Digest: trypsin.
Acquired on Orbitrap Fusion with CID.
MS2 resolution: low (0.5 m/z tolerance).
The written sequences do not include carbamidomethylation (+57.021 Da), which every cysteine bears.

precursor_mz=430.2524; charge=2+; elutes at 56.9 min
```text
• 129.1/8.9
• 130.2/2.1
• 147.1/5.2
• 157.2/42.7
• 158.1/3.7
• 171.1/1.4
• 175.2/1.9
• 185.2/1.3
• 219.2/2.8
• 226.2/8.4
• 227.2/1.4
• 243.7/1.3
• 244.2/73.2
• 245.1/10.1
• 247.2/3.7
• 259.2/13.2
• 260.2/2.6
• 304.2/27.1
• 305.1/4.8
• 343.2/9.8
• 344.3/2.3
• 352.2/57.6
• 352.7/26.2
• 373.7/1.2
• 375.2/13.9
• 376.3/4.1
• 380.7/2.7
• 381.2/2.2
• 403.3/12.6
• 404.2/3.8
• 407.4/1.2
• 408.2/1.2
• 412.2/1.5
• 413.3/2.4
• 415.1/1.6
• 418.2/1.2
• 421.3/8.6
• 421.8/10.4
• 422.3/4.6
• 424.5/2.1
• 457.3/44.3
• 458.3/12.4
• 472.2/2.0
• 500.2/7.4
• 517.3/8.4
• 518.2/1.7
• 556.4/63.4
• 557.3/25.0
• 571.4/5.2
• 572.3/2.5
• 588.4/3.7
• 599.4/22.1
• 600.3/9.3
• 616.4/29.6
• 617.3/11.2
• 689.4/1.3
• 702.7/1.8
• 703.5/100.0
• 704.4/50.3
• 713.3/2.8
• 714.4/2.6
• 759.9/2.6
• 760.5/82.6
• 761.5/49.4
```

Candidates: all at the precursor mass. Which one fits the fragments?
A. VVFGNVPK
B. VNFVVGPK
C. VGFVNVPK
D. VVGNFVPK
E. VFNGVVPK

Answer: C (VGFVNVPK). Matched b and y ions: 10 for A, 6 for B, 15 for C, 8 for D and 10 for E.

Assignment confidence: 99%
Peak identities:
mz,ion
147.1,y1
244.2,y2
343.2,y3
457.3,y4
556.4,y5
703.5,y6
352.2,y6²⁺
760.5,y7
380.7,y7²⁺
157.2,b2
304.2,b3
403.3,b4
517.3,b5
616.4,b6
713.3,b7
226.2,y2-H2O
500.2,b5-NH3
599.4,b6-NH3
375.2,a4
588.4,a6
129.1,a2 or y1-H2O
421.3,p-H2O²⁺
404.2,b4 M+1
458.3,y4 M+1
518.2,b5 M+1
557.3,y5 M+1
600.3,b6-NH3 M+1
617.3,b6 M+1
704.4,y6 M+1
761.5,y7 M+1